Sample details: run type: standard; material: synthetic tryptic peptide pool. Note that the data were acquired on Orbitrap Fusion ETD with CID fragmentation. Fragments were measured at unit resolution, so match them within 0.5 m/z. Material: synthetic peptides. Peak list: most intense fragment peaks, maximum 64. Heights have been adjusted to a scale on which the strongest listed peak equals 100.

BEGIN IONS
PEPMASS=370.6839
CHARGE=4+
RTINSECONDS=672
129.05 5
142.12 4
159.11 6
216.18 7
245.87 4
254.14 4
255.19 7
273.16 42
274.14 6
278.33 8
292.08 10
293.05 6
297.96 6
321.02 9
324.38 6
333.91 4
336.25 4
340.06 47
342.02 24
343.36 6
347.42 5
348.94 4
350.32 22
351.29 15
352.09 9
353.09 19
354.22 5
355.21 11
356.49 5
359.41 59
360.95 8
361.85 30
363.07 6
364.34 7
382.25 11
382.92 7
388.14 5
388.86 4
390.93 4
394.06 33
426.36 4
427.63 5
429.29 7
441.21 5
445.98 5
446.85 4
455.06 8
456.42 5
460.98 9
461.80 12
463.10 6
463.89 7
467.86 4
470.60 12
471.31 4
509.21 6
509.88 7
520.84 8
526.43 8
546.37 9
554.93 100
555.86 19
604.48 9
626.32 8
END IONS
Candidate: [+42.0106]-NSQTEDHALAPVR 35%
Matched peaks:
| m/z | ion |
|---|---|
| 278.33 | y5^2 |
| 626.32 | y6 |
| 382.25 | y7^2 |
| 554.93 | y10^2 |
| 359.41 | b6^2 |
| 355.21 | b3-17 |
| 350.32 | b6-18^2 |